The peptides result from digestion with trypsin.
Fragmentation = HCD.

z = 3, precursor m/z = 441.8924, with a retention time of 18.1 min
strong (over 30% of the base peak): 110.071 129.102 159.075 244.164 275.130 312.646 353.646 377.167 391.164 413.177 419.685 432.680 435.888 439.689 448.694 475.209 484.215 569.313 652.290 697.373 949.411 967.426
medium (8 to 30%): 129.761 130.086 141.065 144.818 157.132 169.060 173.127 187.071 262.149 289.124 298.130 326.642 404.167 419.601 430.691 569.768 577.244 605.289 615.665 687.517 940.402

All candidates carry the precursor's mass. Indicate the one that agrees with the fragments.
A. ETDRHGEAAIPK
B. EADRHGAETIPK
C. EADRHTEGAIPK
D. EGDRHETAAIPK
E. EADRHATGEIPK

Best fit: D

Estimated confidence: 0.99
Identified fragments:
| m/z | ion |
|---|---|
| 244.164 | y2 |
| 569.313 | y10++ |
| 187.071 | b2 |
| 298.130 | b5++ |
| 413.177 | b7++ |
| 448.694 | b8++ |
| 967.426 | b9 |
| 484.215 | b9++ |
| 129.102 | y1-H2O |
| 130.086 | y1-NH3 |
| 169.060 | b2-H2O |
| 577.244 | b5-H2O |
| 289.124 | b5-H2O++ |
| 353.646 | b6-H2O++ |
| 404.167 | b7-H2O++ |
| 439.689 | b8-H2O++ |
| 949.411 | b9-H2O |
| 475.209 | b9-H2O++ |
| 159.075 | a2 |
| 435.888 | precursor-H2O+++ |
| 110.071 | Imm-H |